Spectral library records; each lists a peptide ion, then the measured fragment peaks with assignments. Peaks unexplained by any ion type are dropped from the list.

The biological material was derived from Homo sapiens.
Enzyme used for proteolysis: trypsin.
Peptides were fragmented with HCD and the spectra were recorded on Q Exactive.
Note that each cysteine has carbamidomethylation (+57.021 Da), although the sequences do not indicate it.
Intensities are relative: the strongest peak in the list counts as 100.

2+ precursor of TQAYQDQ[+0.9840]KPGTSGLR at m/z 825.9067
101.071:3 (immonium Q)
136.075:4 (immonium Y)
175.119:8 (y(1))
212.102:3 (b(2)-H2O)
230.113:43 (b(2))
292.128:3 (internal-YQ)
301.150:42 (b(3))
345.224:3 (y(3))
363.165:4 (internal-QAY)
373.134:3 (internal-QDQ[+0.9840])
407.155:3 (internal-YQD)
432.255:5 (y(4))
436.218:6 (a(4))
464.214:10 (b(4))
478.192:5 (internal-AYQD)
501.228:2 (internal-QDQ[+0.9840]K)
536.197:2 (internal-YQDQ[+0.9840])
585.791:4 (y(11)-NH3++)
590.322:6 (y(6))
592.271:3 (b(5))
594.304:5 (y(11)++)
670.351:2 (y(7)-NH3)
675.833:15 (y(12)++)
687.376:100 (y(7))
690.273:2 (b(6)-NH3)
702.845:3 (y(13)-NH3++)
707.296:7 (b(6))
711.353:27 (y(13)++)
766.870:4 (y(14)-NH3++)
775.381:3 (y(14)++)
815.472:23 (y(8))
816.899:10 (precursor-H2O++)
818.330:2 (b(7)-H2O)
836.337:2 (b(7))
926.504:3 (y(9)-H2O)
944.513:32 (y(9))
964.431:2 (b(8))
1041.529:3 (y(10)-H2O)
1042.519:3 (y(10)-NH3)
1059.540:36 (y(10))
1169.582:4 (y(11)-H2O)
1170.578:8 (y(11)-NH3)
1187.598:32 (y(11))
1333.635:3 (y(12)-NH3)
1350.664:22 (y(12))
1404.676:3 (y(13)-NH3)
1421.700:25 (y(13))
Chance of being right: 99%

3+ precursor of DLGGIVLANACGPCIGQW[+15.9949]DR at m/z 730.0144
133.043:7 (immonium C(cam))
175.119:22 (y(1))
185.165:3 (internal-IV-CO)
186.087:5 (internal-AN)
201.123:37 (a(2))
213.159:4 (internal-IV)
228.134:7 (internal-LGG)
229.118:13 (b(2))
237.608:33 (y(3)-H2O++)
257.123:3 (internal-ANA)
258.091:5 (internal-PC)
286.139:5 (b(3))
290.146:3 (y(2))
299.171:4 (internal-LAN)
315.112:6 (internal-CGP)
327.202:4 (internal-GGIV)
341.218:3 (internal-LGGI)
343.161:30 (b(4))
370.208:3 (internal-LANA)
371.174:2 (internal-PCI)
398.238:2 (internal-VLAN)
428.198:3 (internal-GPCI)
428.250:11 (a(5))
456.245:14 (b(5))
474.209:100 (y(3)-H2O)
492.219:5 (y(3))
524.237:6 (y(8)++)
527.319:4 (a(6))
555.313:10 (b(6))
556.255:3 (internal-PCIGQ)
602.266:4 (y(4)-H2O)
620.278:2 (y(4))
659.289:2 (y(5)-H2O)
660.278:2 (y(5)-NH3)
668.396:5 (b(7))
677.299:29 (y(5))
739.434:4 (b(8))
790.382:11 (y(6))
924.514:4 (b(10))
950.413:6 (y(7))
1047.466:16 (y(8))
1086.475:2 (y(9)-H2O)
1104.487:24 (y(9))
1264.519:12 (y(10))
1335.556:4 (y(11))
1449.601:4 (y(12))
1520.639:3 (y(13))
Chance of being right: 90%

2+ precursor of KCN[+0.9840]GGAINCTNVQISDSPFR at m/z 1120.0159
133.043:5 (immonium C(cam))
175.119:10 (y(1))
271.123:8 (b(2)-H2O)
272.106:10 (b(2)-NH3)
289.132:28 (b(2))
301.114:9 (internal-N[+0.9840]GGA)
387.133:4 (b(3)-NH3)
402.214:7 (y(3)-NH3)
404.159:63 (b(3))
419.240:16 (y(3))
506.272:100 (y(4))
589.239:12 (b(6))
621.299:8 (y(5))
674.328:6 (a(7))
684.312:4 (b(7)-H2O)
702.322:27 (b(7))
708.329:46 (y(6))
816.366:11 (b(8))
821.413:22 (y(7))
932.451:5 (y(8)-NH3)
949.472:42 (y(8))
1048.543:15 (y(9))
1055.959:7 (y(19)++)
1056.466:9 (y(19)++ isotope)
1077.443:4 (b(10))
1111.005:18 (precursor-H2O++)
1111.505:51 (precursor-NH3++)
1162.585:20 (y(10))
1263.633:19 (y(11))
1290.550:13 (b(12))
1418.614:6 (b(13))
1423.661:27 (y(12))
1520.677:5 (y(13)-NH3)
1531.695:9 (b(14))
1537.703:51 (y(13))
1650.790:17 (y(14))
1716.738:4 (b(16)-NH3)
1721.821:6 (y(15))
1733.756:13 (b(16))
1778.842:6 (y(16))
1835.869:49 (y(17))
1950.892:24 (y(18))
Chance of being right: 99%